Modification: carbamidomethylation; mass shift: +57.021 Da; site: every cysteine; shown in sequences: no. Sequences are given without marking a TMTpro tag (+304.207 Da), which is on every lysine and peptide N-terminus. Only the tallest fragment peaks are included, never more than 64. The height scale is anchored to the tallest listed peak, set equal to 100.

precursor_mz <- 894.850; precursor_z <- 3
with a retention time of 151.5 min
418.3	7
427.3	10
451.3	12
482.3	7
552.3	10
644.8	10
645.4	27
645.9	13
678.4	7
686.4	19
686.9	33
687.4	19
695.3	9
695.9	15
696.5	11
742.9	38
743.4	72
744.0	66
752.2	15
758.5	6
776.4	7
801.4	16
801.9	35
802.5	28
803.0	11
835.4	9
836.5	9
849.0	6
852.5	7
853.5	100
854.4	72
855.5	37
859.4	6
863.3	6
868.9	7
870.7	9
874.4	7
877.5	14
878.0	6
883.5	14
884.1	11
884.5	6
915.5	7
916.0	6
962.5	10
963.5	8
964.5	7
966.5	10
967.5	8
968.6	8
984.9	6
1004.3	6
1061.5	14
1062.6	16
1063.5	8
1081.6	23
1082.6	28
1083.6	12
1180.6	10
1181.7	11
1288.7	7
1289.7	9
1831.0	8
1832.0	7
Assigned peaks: {"418.3": "b1", "427.3": "y5^2", "451.3": "y1", "552.3": "y2", "645.4": "b9^2", "686.9": "b10-H2O^2", "695.9": "b10^2", "742.9": "b11-H2O^2", "752.2": "b11^2", "801.9": "b12^2", "802.5": "y12-H2O^2", "835.4": "y5-H2O or a5", "853.5": "y5", "859.4": "b13^2", "863.3": "b5", "915.5": "b14^2", "962.5": "b6", "963.5": "b6+i", "966.5": "y6", "1061.5": "b7", "1081.6": "y7", "1180.6": "y8", "1288.7": "b9"}
Best hit: IFSPNVVNLTLVDLPGM[Oxidation]TK (confident)
Modified residues: oxidation on M17; Chemical formula: C110[13C]14H206N24[15N]4O34S; Calculated mass: 2681.5323 Da; Intensity explained: 41%; Bonds covered: 12 of 18; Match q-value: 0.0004; From protein: Dynamin-1-like protein (DNM1L, O00429); Position in protein: 134-152; Taxon: Homo sapiens; Residues the ladder does not order: F2-N5, N8-L9, P15-M17

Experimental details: The biological source of the sample is Homo sapiens. Ramos cells treated with competitors (50 µM, 3 h) then alkyne probes (10 µM, 1 h); lysate click-conjugated to biotin-azide, streptavidin-enriched, on-bead trypsin digest, TMT labelled, fractionated; C18 nanoLC, Orbitrap MS3-based TMT quantification. For digestion, trypsin was used. Dissociation method: CID. MS2 resolution: low (0.5 m/z tolerance).